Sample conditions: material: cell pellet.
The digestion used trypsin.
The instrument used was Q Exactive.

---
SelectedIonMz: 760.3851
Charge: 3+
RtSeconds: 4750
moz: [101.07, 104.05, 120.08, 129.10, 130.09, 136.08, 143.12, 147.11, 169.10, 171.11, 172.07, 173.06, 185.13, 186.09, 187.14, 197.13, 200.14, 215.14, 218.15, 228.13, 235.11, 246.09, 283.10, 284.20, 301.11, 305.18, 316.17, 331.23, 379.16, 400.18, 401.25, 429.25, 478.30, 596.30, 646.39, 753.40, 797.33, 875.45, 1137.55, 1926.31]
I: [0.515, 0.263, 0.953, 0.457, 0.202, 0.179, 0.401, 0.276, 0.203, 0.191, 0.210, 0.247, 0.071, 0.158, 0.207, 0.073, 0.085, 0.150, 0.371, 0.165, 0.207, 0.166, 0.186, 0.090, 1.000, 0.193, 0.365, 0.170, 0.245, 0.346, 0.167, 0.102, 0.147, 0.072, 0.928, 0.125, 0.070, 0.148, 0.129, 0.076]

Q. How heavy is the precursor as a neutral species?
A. (m/z − 1.00728) × 3 = 2278.133 Da.

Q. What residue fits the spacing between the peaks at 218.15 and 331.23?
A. The step is 113.08; leucine or isoleucine (L/I) has residue mass 113.08 and matches it.

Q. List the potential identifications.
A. DGQVITLNMGIDFNDPAFIAK
Conf.: 99%

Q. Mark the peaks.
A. Q immonium 101.07, M immonium 104.05, F immonium 120.08, y1-H2O 129.10, y1-NH3 130.09, int. GI-CO 143.12, y1 147.11, int. PA 169.10, int. GI 171.11, b2 173.06, int. IA 185.13, int. GQ 186.09, int. IT-CO 187.14, int. IT-H2O 197.13, y2-H2O 200.14, int. IT 215.14, y2 218.15, int. QV 228.13, int. NM 246.09, b3-H2O 283.10, b3 301.11, int. PAF 316.17, y3 331.23, b4 400.18, int. PAFI 429.25, y4 478.30, b6-H2O 596.30, y6 646.39

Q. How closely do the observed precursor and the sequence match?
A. m/z (calc) = 760.3841; error = +1.4 ppm.

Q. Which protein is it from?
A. S-adenosyl-l-methionine hydroxide adenosyltransferase C-terminal domain-containing protein (HMPREF9195_00383, A0AA87TH62, Treponema medium), residues 231 to 251.

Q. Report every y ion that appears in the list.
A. y1, y2, y3, y4 and y6.

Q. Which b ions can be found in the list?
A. b2, b3 and b4.